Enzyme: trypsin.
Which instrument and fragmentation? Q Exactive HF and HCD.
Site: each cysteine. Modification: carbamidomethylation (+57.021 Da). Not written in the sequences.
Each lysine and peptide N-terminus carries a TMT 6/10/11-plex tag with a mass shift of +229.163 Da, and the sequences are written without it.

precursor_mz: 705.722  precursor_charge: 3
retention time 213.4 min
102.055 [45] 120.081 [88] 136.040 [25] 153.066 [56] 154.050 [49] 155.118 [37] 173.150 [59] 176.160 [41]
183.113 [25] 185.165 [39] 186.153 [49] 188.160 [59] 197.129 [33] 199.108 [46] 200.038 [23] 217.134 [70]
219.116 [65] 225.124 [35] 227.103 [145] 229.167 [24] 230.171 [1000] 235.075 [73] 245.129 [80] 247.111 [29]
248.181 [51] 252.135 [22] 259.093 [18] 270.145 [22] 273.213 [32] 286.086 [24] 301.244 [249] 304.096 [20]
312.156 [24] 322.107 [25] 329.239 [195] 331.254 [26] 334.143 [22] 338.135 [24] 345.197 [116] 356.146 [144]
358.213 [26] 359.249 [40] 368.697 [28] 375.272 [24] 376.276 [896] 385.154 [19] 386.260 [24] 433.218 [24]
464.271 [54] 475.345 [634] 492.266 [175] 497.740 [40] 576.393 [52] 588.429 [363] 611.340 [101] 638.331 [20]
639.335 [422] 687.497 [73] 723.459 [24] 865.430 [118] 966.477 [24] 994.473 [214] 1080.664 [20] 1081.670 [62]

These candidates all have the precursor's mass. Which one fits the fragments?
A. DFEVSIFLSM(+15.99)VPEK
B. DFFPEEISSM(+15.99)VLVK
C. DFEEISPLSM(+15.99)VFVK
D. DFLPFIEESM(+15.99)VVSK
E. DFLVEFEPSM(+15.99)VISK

B, which is DFFPEEISSM(+15.99)VLVK.

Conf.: 99%
Annotation: y1 at 376.276 | y2 at 475.345 | y3 at 588.429 | y4 at 687.497 | b1 at 345.197 | b2 at 492.266 | b3 at 639.335 | b5 at 865.430 | b6 at 994.473 | y1-NH3 at 359.249 | a2 at 464.271 | a3 at 611.340 | a6 at 966.477 | int. PE-CO at 199.108 | int. FP-CO at 217.134 | int. M(+15.99)V-CO at 219.116 | int. PE at 227.103 | int. SM(+15.99) at 235.075 | int. FP at 245.129 | int. M(+15.99)V at 247.111 | int. EE at 259.093 | int. SSM(+15.99)-H2O at 304.096 | int. SSM(+15.99) at 322.107 | int. SM(+15.99)V at 334.143 | int. PEE-H2O at 338.135 | int. PEE at 356.146 | imm(E) at 102.055 | imm(F) at 120.081 | intact tag at 230.171